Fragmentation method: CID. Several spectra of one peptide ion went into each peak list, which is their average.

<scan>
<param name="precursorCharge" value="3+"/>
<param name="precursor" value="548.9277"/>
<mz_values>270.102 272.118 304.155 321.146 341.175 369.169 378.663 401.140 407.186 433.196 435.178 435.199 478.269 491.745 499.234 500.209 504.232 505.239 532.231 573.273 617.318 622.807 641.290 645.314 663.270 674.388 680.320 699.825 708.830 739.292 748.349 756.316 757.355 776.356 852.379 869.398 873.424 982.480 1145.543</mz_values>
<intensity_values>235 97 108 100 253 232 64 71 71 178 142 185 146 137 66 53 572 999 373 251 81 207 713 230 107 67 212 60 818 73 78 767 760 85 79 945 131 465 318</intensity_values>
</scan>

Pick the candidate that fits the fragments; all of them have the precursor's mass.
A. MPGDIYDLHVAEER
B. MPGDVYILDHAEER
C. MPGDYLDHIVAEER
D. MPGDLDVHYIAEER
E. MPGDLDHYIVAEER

Option B. Matched b and y ions by option: 8 for A, 21 for B, 8 for C, 9 for D and 8 for E.

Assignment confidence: very high, 99%
Annotation:
m/z 270.10: internal PGD
m/z 272.12: internal GDV
m/z 304.16: y2
m/z 321.15: y5^2+
m/z 369.17: internal PGDV
m/z 378.66: y6^2+
m/z 401.14: b4
m/z 433.20: y3
m/z 435.18: internal GDVY
m/z 435.20: y7^2+
m/z 491.75: y8^2+
m/z 500.21: b5
m/z 504.23: y4
m/z 505.24: y13^3+
m/z 532.23: internal PGDVY
m/z 573.27: y9^2+
m/z 622.81: y10^2+
m/z 641.29: y5
m/z 645.31: internal PGDVYI
m/z 663.27: b6
m/z 680.32: y11^2+
m/z 699.83: y12-H2O^2+
m/z 708.83: y12^2+
m/z 739.29: y6-NH3
m/z 748.35: y13-H2O^2+
m/z 756.32: y6
m/z 757.36: y13^2+
m/z 776.36: b7
m/z 852.38: y7-NH3
m/z 869.40: y7
m/z 982.48: y8
m/z 1145.54: y9